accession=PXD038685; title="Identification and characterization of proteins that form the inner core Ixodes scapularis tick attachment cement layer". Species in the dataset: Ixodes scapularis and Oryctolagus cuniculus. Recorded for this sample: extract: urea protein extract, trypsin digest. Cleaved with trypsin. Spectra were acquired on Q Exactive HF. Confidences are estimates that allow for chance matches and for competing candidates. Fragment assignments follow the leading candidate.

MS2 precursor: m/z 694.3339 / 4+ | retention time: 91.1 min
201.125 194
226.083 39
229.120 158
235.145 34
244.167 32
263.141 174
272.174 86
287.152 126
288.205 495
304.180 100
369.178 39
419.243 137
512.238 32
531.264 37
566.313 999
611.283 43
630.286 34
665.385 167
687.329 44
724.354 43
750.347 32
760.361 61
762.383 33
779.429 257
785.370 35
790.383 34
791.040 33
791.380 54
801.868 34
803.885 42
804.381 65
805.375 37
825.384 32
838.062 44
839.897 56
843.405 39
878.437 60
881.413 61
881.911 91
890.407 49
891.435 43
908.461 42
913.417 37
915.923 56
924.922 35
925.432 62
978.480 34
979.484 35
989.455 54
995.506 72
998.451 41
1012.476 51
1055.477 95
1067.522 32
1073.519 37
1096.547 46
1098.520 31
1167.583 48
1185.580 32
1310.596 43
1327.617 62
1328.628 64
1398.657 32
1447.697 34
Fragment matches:
* 201.125 = a2+
* 229.120 = b2+
* 263.141 = y2+
* 304.180 = FR internal
* 369.178 = b4-H2O+
* 419.243 = y3+
* 566.313 = y4+
* 665.385 = y5+
* 724.354 = b13++
* 750.347 = b7+
* 762.383 = y6-NH3+
* 779.429 = y6+
* 804.381 = b14++
* 825.384 = y14++
* 838.062 = b22+++
* 839.897 = b15++
* 881.413 = b16-H2O++
* 881.911 = y15++
* 890.407 = b16++
* 891.435 = y7-NH3+
* 908.461 = y7+
* 913.417 = b8+
* 924.922 = b17-H2O++
* 925.432 = b17-NH3++
* 978.480 = y8-NH3+
* 979.484 = y8-NH3+ isotope
* 989.455 = b18-H2O++
* 995.506 = y8+
* 998.451 = b18++
* 1012.476 = b9+
* 1055.477 = b19++
* 1096.547 = y9+
* 1167.583 = y10+
* 1185.580 = y20-H2O++
* 1310.596 = y11-NH3+
* 1327.617 = y11+
* 1328.628 = y11+ isotope
* 1398.657 = y12+
* 1447.697 = b13+
Match: LDGTPEHYVINHAC(cam)ATSENVFRPF, probability 99%
Molecular formula: C123H180N34O38S
Precursor mass error: +5.3 ppm
Matched intensity: 70%
Cleavages seen: 16 of 23
Residues the ladder does not order: L1-D2, G3-H7, N11-H12, P23-F24